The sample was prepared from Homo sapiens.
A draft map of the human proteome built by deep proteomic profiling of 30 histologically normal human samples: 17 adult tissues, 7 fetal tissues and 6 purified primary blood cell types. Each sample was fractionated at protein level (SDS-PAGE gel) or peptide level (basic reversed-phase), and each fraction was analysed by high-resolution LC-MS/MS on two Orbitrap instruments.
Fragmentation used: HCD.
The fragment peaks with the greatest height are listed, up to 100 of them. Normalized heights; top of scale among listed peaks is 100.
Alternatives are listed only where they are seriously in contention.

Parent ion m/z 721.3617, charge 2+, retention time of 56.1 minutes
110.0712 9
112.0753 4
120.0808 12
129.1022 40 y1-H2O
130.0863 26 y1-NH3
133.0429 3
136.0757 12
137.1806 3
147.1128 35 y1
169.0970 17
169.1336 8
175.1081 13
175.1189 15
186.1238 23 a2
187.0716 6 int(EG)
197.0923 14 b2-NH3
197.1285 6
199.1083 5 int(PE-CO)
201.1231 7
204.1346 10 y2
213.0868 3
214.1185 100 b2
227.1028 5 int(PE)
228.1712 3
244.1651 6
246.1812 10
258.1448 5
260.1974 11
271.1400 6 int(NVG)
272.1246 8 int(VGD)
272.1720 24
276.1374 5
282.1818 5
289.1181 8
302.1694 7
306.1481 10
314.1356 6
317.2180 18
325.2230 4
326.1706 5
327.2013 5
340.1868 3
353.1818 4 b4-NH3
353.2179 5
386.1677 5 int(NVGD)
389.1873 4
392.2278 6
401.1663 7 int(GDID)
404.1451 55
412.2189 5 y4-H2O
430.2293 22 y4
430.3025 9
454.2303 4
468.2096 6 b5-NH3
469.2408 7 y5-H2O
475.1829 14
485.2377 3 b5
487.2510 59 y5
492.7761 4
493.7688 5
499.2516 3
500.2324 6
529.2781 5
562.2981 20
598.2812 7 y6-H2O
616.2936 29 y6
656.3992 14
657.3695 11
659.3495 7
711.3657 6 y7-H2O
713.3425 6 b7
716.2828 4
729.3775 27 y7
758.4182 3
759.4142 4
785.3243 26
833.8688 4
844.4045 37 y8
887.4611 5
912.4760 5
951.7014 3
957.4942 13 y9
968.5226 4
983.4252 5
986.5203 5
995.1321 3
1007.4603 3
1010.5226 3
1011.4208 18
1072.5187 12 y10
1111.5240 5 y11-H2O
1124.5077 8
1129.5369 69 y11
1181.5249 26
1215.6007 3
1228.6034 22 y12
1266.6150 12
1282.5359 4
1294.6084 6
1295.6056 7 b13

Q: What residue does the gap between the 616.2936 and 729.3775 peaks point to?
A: The gap comes to 113.0839. The residue that fits is leucine or isoleucine (L/I), residue mass 113.0841.

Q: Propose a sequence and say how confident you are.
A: VNVGDIDIEGPEGK
Match probability: 99%

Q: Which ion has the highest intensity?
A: The identity of the m/z 214.1185 peak is b2: the first 2 residues (VN), charge 1+.